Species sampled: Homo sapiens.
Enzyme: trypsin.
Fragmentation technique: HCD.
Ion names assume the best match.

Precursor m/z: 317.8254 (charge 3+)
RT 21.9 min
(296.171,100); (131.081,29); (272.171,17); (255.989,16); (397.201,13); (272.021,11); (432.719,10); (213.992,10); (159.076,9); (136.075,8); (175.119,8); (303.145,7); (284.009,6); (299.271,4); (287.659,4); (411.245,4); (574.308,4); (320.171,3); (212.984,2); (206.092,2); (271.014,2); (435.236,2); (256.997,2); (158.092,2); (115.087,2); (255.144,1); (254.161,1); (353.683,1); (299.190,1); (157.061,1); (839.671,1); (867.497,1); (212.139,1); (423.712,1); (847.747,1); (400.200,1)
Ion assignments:
| m/z | ion |
|---|---|
| 131.08 | a2 |
| 136.08 | Imm-Y |
| 158.09 | y1-NH3 |
| 159.08 | b2 |
| 175.12 | y1 |
| 254.16 | y2-H2O |
| 255.14 | y2-NH3 |
| 272.17 | y2 |
| 287.66 | y4-NH3^2 |
| 296.17 | y4^2 |
| 320.17 | int YR |
| 353.68 | y5^2 |
| 397.20 | y6^2 |
| 411.25 | y3-NH3 |
| 423.71 | y7-H2O^2 |
| 432.72 | y7^2 |
| 574.31 | y4-NH3 |
Peptide: SASDYRPR 99%
Matched intensity: 75%
Measured neutral mass: 950.454 Da
Order not shown by the fragments: Y5-R6